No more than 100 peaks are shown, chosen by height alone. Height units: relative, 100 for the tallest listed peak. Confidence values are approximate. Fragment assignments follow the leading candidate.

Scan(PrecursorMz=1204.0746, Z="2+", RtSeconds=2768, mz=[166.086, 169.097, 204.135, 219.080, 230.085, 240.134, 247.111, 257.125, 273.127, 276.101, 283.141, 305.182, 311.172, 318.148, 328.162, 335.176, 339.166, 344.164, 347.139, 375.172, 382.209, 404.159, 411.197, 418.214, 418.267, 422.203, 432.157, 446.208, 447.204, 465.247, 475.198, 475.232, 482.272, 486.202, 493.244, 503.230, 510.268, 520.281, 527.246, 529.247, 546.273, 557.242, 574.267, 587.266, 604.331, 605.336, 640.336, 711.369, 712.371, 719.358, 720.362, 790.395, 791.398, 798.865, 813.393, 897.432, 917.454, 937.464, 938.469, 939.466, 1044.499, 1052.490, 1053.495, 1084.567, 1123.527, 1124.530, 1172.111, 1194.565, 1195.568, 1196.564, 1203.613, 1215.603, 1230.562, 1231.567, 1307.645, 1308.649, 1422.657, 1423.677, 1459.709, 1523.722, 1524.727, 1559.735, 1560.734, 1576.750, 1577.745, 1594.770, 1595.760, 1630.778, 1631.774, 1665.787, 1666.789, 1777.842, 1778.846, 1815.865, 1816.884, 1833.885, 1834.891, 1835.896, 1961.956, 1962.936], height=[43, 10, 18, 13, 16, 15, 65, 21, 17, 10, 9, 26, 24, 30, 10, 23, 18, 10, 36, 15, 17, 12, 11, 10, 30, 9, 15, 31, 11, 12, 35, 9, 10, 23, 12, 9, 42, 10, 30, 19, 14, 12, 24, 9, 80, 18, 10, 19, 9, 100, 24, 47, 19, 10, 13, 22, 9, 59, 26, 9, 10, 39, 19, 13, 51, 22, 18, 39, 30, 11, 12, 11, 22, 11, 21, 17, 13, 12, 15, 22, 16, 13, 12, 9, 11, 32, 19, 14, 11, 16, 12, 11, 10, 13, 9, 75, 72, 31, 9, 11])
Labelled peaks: 204.135 -> y2 +GK, 305.182 -> y3 +T, 418.267 -> y4 +L, 604.331 -> y6 +GE, 719.358 -> y7 +N[Deamidated], 790.395 -> y8 +A, 937.464 -> y9 +F, 1052.490 -> y10 +D, 1123.527 -> y11 +A, 1194.565 -> y12 +A, 1307.645 -> y13 +L, 1523.722 -> y15 +TD, 1594.770 -> y16 +A, 1665.787 -> y17 +A, 1833.885 -> y19 +PA, 917.454 -> y19^2, 1961.956 -> y21 +GA, 247.111 -> b2 +VM[Oxidation], 318.148 -> b3 +A, 446.208 -> b4 +Q, 503.230 -> b5 +G, 574.267 -> b6 +A, 813.393 -> b9 +PAA, 1576.750 -> y16-H2O, 1577.745 -> y16-NH3, 1815.865 -> y19-H2O, 382.209 -> b4-CH4SO, 486.202 -> b5-NH3, 510.268 -> b6-CH4SO, 557.242 -> b6-NH3, 418.214 -> a4, 475.232 -> a5, 546.273 -> a6, 169.097 -> internal AP, 219.080 -> internal M[Oxidation]A, 240.134 -> internal APA, 257.125 -> internal AQG, 311.172 -> internal APAA, 328.162 -> internal AQGA, 347.139 -> internal M[Oxidation]AQ, 404.159 -> internal M[Oxidation]AQG, 527.246 -> internal PAAATD, 605.336 -> y6 iso1, 720.362 -> y7 iso1, 791.398 -> y8 iso1, 938.469 -> y9 iso1, 939.466 -> y9 iso2, 1053.495 -> y10 iso1, 1124.530 -> y11 iso1, 1195.568 -> y12 iso1, 1196.564 -> y12 iso2, 1308.649 -> y13 iso1, 1524.727 -> y15 iso1, 1595.760 -> y16 iso1, 1666.789 -> y17 iso1, 1816.884 -> y19-H2O iso1, 1834.891 -> y19 iso1, 1835.896 -> y19 iso2
Best match: VM[Oxidation]AQGAPAAATDLAADFAN[Deamidated]GELTGK, probability 99%
Molecular formula: C102H163N27O38S
Intensity explained: 72%
Cleavages seen: 19 of 24
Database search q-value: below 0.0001
Neutral mass: 2406.135 Da
Order taken from the database: V1-M2, P7-A8, T11-D12, G20-E21, G24-K25

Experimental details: Source organism: Prevotella intermedia ATCC 25611 = DSM 20706. Sample details: strain: ATCC 25611. Protein digestion was performed with trypsin. The mass spectrometer was Orbitrap Fusion Lumos.